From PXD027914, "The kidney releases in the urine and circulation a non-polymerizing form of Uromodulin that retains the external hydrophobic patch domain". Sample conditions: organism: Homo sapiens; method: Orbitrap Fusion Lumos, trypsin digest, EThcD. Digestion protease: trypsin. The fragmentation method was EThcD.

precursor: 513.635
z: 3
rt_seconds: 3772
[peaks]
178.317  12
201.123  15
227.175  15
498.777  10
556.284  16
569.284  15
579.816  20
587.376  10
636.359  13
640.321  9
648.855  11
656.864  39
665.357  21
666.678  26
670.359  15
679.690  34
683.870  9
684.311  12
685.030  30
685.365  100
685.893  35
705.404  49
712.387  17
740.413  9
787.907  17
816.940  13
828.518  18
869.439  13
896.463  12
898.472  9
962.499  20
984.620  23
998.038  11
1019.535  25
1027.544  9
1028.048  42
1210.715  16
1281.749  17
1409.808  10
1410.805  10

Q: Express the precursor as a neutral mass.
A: 1537.883 Da, from (m/z − 1.00728) × 3.

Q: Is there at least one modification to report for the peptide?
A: Modifications to report: none.

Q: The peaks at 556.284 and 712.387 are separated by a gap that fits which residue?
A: The peaks are 156.103 apart, matching arginine (R) with residue mass 156.101.

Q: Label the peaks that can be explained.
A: b2 227.175 | z5 556.284 | c5 587.376 | z12++ 648.855 | y12++ 656.864 | c13++ 705.404 | z6 712.387 | c8 828.518 | c9 984.620 | c11 1210.715 | c12 1281.749 | c13 1409.808 | c13 isotope 1410.805

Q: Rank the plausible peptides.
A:
1) LLELTLAGREPAQK (99%)

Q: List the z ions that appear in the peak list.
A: z5, z6 and z12.

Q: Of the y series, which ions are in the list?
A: y12.

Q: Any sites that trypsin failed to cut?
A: 1, C-terminal to R9.

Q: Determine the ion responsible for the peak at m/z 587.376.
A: Peak m/z 587.376 -> c5: the first 5 residues (LLELT), charge 1+.